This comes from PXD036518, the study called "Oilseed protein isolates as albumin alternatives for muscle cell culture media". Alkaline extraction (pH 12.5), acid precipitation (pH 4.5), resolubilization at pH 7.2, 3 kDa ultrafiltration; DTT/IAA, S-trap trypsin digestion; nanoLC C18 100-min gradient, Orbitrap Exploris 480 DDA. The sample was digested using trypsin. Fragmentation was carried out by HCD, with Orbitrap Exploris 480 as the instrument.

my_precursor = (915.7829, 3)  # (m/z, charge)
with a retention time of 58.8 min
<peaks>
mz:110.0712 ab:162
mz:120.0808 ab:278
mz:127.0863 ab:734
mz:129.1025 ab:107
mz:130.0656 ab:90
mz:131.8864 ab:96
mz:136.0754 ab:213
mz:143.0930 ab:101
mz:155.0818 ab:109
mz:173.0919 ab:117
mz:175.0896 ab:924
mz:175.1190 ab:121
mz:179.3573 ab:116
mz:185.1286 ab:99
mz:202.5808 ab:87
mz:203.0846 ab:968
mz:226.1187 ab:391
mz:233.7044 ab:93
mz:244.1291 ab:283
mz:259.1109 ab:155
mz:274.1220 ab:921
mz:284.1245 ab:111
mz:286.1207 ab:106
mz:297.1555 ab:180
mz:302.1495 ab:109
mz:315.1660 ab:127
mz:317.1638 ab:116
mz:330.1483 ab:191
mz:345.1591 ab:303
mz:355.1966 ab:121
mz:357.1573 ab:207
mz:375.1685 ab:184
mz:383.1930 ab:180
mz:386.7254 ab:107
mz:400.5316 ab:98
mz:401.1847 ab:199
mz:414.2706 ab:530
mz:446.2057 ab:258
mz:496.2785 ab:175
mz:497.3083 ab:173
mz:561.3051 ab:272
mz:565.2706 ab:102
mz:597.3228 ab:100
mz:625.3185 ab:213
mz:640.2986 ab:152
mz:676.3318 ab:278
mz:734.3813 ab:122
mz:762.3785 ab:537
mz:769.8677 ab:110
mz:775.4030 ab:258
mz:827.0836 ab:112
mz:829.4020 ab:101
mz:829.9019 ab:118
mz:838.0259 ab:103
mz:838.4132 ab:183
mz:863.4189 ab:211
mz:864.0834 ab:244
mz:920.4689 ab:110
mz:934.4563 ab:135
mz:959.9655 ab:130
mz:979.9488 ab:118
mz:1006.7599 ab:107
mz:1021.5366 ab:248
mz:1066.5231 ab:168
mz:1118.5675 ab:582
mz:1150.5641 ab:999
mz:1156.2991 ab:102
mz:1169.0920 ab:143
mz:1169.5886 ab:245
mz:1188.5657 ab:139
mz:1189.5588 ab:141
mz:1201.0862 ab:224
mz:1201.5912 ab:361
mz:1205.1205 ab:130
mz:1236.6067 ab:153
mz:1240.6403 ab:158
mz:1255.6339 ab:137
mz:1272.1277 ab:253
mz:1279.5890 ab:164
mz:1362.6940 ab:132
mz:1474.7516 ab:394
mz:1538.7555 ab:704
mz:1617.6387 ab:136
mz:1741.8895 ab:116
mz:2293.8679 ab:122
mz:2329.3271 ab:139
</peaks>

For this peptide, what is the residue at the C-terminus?
Lysine, K.

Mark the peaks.
414.2706 -> y4; 561.3051 -> y5 +M[Oxidation]; 676.3318 -> y6 +D; 775.4030 -> y7 +V; 1021.5366 -> y9 +FV; 1255.6339 -> y11 +YA; 1538.7555 -> y14 +PDA; 838.4132 -> y15++ +H; 1066.5231 -> y19++; 1150.5641 -> y21++ +PA; 1201.0862 -> y22++ +T; 1236.6067 -> y23++ +A; 1272.1277 -> y24++ +A; 203.0846 -> b2 +AM; 274.1220 -> b3 +A; 345.1591 -> b4 +A; 446.2057 -> b5 +T; 129.1025 -> y1-H2O; 497.3083 -> y5-CH4SO; 1474.7516 -> y14-CH4SO; 829.4020 -> y15-H2O++; 829.9019 -> y15-NH3++; 1118.5675 -> y21-CH4SO++; 1169.0920 -> y22-CH4SO++; 1189.5588 -> b12-H2O; 175.0896 -> a2; 317.1638 -> a4; 127.0863 -> int. PG-CO; 155.0818 -> int. PG; 173.0919 -> int. AT; 226.1187 -> int. AAT-H2O; 244.1291 -> int. AAT; 284.1245 -> int. PAD; 375.1685 -> int. MAAT; 383.1930 -> int. PADV; 496.2785 -> int. PADVI; 625.3185 -> int. PADVIE; 110.0712 -> imm H; 120.0808 -> imm F; 136.0754 -> imm Y; 1169.5886 -> y22-CH4SO++ iso1; 1201.5912 -> y22++ iso1

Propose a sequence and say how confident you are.
AMAATPADVIEHPDAYAFVVDM[Oxidation]PGIK
Posterior probability: 99%